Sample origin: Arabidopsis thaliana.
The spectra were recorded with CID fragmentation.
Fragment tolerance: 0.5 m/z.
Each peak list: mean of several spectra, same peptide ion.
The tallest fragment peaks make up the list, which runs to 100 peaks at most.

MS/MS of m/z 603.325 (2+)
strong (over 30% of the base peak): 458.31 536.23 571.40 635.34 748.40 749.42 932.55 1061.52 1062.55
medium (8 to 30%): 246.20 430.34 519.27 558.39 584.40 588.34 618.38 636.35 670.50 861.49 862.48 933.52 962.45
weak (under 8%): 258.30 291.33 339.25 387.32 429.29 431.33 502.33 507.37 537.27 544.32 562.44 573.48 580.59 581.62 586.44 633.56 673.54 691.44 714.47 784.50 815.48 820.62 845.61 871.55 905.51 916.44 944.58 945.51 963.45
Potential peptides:
#1 [iTRAQ4plex]-EAILVNC[Carbamidomethyl]SR	0.99
Chemical formula: C47[13C]3H88N15[15N]O16S | Intensity explained: 70% | Residues whose order the peaks leave open: S8-R9
Marked peaks: 246.20 is a1; 430.34 is a3; 458.31 is b3; 519.27 is y4-NH3; 536.23 is y4; 537.27 is y4+i; 571.40 is b4; 618.38 is y5-NH3; 635.34 is y5; 636.35 is y5+i; 670.50 is b5; 748.40 is y6; 749.42 is y6+i; 784.50 is b6; 861.49 is y7; 862.48 is y7+i; 916.44 is a7; 932.55 is y8; 933.52 is y8+i; 944.58 is b7; 945.51 is b7+i